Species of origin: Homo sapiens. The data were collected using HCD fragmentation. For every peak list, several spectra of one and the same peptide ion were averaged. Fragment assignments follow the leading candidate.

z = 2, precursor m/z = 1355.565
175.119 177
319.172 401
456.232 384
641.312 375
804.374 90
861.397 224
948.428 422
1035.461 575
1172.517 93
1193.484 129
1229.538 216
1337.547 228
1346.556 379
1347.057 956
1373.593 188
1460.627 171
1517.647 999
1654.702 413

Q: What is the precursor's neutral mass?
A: Using (m/z − 1.00728) × 2, the mass is 2709.115 Da.

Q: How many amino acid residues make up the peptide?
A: 28 residues in total.

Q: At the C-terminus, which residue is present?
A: Arginine, i.e. R.

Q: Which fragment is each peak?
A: y1 = 175.12 | y3 = 319.17 | y4 = 456.23 | y6 = 641.31 | y7 = 804.37 | y8 = 861.40 | y9 = 948.43 | y10 = 1035.46 | y11 = 1172.52 | y12 = 1229.54 | y14 = 1373.59 | y15 = 1460.63 | y16 = 1517.65 | y17 = 1654.70 | b12 = 1193.48 | b14 = 1337.55 | precursor-H2O++ = 1346.56 | precursor-NH3++ = 1347.06

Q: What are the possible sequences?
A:
#1 SSSGQSSGYSQHGSGSGHSSGYGQHGSR 0.99

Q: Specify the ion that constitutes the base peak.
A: m/z 1517.647 is identified as y16, representing the last 16 residues (GSGSGHSSGYGQHGSR), charge 1+.

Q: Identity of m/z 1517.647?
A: Identity of m/z 1517.647: y16 - the last 16 residues (GSGSGHSSGYGQHGSR), charge 1+.

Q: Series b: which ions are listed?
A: b12 and b14.

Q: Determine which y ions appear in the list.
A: y1, y3, y4, y6, y7, y8, y9, y10, y11, y12, y14, y15, y16 and y17.